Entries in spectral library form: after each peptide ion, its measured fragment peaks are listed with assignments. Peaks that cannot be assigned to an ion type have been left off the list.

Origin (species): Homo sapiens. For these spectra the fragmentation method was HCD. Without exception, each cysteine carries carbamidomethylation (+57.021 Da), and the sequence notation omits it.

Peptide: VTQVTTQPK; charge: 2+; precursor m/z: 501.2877
productMz=129.102 | i=366 | id=y1-H2O,
productMz=147.113 | i=237 | id=y1,
productMz=173.129 | i=4709 | id=a2,
productMz=183.113 | i=2661 | id=b2-H2O,
productMz=201.124 | i=3733 | id=b2,
productMz=203.103 | i=329 | id=TT internal,
productMz=212.104 | i=316 | id=TQ-H2O internal,
productMz=226.155 | i=789 | id=y2-H2O,
productMz=228.135 | i=594 | id=y4-H2O 2+,
productMz=230.114 | i=3350 | id=TQ internal,
productMz=244.166 | i=5518 | id=y2,
productMz=287.664 | i=916 | id=y5 2+,
productMz=311.172 | i=3379 | id=b3-H2O,
productMz=329.183 | i=2050 | id=b3,
productMz=354.215 | i=726 | id=y3-H2O,
productMz=355.198 | i=814 | id=y3-NH3,
productMz=372.224 | i=385 | id=y3,
productMz=392.223 | i=5835 | id=y7-H2O 2+,
productMz=428.253 | i=368 | id=b4,
productMz=442.746 | i=246 | id=y8-H2O 2+,
productMz=443.240 | i=949 | id=y8-NH3 2+,
productMz=451.752 | i=860 | id=y8 2+,
productMz=473.273 | i=2224 | id=y4,
productMz=492.280 | i=614 | id=p-H2O 2+,
productMz=574.321 | i=9409 | id=y5,
productMz=673.390 | i=10000 | id=y6,
productMz=783.433 | i=839 | id=y7-H2O,
productMz=784.423 | i=2437 | id=y7-NH3,
productMz=801.449 | i=6211 | id=y7,
productMz=884.485 | i=287 | id=y8-H2O,
productMz=902.499 | i=2045 | id=y8
Confidence: 99%